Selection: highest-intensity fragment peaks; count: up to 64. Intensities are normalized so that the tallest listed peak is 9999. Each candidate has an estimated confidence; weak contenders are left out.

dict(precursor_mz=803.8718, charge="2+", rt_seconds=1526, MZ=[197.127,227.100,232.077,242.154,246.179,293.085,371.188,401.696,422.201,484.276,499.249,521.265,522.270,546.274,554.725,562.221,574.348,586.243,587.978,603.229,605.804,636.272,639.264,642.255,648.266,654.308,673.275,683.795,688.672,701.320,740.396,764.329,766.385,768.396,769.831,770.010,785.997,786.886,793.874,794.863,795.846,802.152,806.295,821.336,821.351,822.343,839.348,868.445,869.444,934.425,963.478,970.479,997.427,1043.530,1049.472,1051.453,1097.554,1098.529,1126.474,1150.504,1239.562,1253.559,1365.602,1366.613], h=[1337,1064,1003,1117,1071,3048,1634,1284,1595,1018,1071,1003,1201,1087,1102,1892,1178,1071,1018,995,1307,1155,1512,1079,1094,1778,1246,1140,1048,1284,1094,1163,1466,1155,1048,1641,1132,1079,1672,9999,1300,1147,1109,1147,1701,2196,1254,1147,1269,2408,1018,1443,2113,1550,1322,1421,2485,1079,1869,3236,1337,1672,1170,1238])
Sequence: QLNTTDLDC[Carbamidomethyl]NEGVK
Confidence: likely, 75%
What each peak is:
y2	246.179
y7	821.351
y8	934.425
y9	1049.472
y10	1150.504
y12	1365.602
b2	242.154
b7-H2O	768.396
prec-H2O 2+	794.863
y12 M+1	1366.613

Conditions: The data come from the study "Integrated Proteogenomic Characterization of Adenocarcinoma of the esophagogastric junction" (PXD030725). Biological source: Homo sapiens. Tissue ground under liquid nitrogen, lysed, TCA precipitated, trypsin digested; phosphopeptides enriched by IMAC; nanoElute reversed-phase gradient, timsTOF Pro in PASEF mode. The sample: material: esophagogastric junction tissue. Proteins were digested with trypsin.